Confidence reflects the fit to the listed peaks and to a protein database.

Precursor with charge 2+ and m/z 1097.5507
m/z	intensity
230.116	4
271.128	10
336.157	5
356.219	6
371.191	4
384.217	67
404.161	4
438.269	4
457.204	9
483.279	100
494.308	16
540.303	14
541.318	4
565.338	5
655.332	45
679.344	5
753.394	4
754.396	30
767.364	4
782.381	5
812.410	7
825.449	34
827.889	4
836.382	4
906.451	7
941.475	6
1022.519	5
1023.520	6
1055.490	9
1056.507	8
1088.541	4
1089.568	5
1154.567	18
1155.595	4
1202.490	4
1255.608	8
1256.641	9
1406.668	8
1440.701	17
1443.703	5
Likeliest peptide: [Formyl]-EILVGDVGQTVDDPYATFVK
ID confidence: fairly confident
Calculated mass: 2193.0841 Da; Precursor error: +1.2 ppm; Intensity explained: 76%; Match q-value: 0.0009; Protein: Cofilin-1 (CFL1, P23528)
Annotation:
230.116	4	none
271.128	10	b2
336.157	5	YAT internal
356.219	6	a3
371.191	4	VGDV internal
384.217	67	b3
404.161	4	none
438.269	4	none
457.204	9	none
483.279	100	b4
494.308	16	none
540.303	14	b5
541.318	4	none
565.338	5	y5
655.332	45	b6
679.344	5	PYATFV internal
753.394	4	none
754.396	30	b7
767.364	4	none
782.381	5	none
812.410	7	none
825.449	34	y7
827.889	4	y15^2
836.382	4	none
906.451	7	none
941.475	6	none
1022.519	5	b10-H2O
1023.520	6	b10-H2O 13C
1055.490	9	y9
1056.507	8	none
1088.541	4	precursor-H2O^2
1089.568	5	none
1154.567	18	y10
1155.595	4	none
1202.490	4	none
1255.608	8	y11
1256.641	9	none
1406.668	8	none
1440.701	17	y13
1443.703	5	none

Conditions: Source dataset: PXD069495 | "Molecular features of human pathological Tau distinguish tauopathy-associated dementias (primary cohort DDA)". Sample from Homo sapiens. Enzyme used for proteolysis: trypsin. Spectrometer: timsTOF Pro.